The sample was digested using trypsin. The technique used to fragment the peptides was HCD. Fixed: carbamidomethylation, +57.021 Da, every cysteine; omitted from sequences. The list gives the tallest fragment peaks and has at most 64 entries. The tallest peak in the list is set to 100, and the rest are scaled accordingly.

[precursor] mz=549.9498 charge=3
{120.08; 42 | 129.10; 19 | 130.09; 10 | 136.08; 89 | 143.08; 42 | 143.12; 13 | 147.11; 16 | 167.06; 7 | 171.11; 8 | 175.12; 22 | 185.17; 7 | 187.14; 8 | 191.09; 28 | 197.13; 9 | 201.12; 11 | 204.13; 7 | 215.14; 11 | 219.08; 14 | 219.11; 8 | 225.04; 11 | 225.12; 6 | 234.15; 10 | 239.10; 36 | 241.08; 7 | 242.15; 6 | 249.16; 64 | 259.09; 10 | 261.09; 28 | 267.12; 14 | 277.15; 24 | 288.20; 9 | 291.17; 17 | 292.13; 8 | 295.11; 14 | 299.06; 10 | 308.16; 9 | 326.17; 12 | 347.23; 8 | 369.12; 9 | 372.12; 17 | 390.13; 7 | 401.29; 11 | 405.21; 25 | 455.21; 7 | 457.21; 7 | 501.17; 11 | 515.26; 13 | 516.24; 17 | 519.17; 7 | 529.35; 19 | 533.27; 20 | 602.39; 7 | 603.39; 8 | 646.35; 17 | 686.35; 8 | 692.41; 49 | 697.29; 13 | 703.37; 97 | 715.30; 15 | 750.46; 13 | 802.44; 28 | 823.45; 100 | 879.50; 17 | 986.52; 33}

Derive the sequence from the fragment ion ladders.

Precursor record: m/z 549.9498 | charge 3+ | neutral mass 1646.828 Da.

From the C-terminus, the y series, with water plus one proton (19.018) as its origin:
y1 147.11: +128.09 = K
y2 204.13: +57.02 = G
y3 291.17: +87.04 = S
y4 405.21: +114.04 = N
y5 533.27: +128.06 = Q
y6 646.35: +113.08 = L/I
y7 703.37: +57.02 = G
y8 802.44: +99.07 = V
Interval from the last y ion to the full peptide (MH+): 845.39 = a stretch that the mass alone does not identify

Stepping through the b ions from the N-terminus, beginning from a proton (1.007):
b2 259.09: +258.08 = a gap consistent with E + E
b3 390.13: +131.04 = M
b4 519.17: +129.04 = E

Between the cleavages of b 519.17 and y 802.44, by the precursor mass: 327.23 = a stretch that the mass alone does not identify

These singly charged ions give only part of the sequence: [258.08 Da]ME[327.23 Da]VGLQNSGK. Leu and Ile weigh the same, so both are written L.

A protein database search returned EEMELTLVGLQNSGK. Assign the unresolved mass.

EE accounts for the 258.08 gap (calc. 258.085).
LTL accounts for the 327.23 gap (calc. 327.216).
Total: 1646.819 Da calculated, 1646.828 Da from the precursor.

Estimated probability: 0.99
Peak identities: 147.11 [y_1 +K], 204.13 [y_2 +G], 291.17 [y_3 +S], 405.21 [y_4 +N], 533.27 [y_5 +Q], 646.35 [y_6 +L], 703.37 [y_7 +G], 802.44 [y_8 +V], 259.09 [b_2 +EE], 390.13 [b_3 +M], 519.17 [b_4 +E], 129.10 [y_1-H2O], 130.09 [y_1-NH3], 515.26 [y_5-H2O], 516.24 [y_5-NH3], 686.35 [y_7-NH3], 241.08 [b_2-H2O], 372.12 [b_3-H2O], 501.17 [b_4-H2O], 715.30 [b_6-H2O]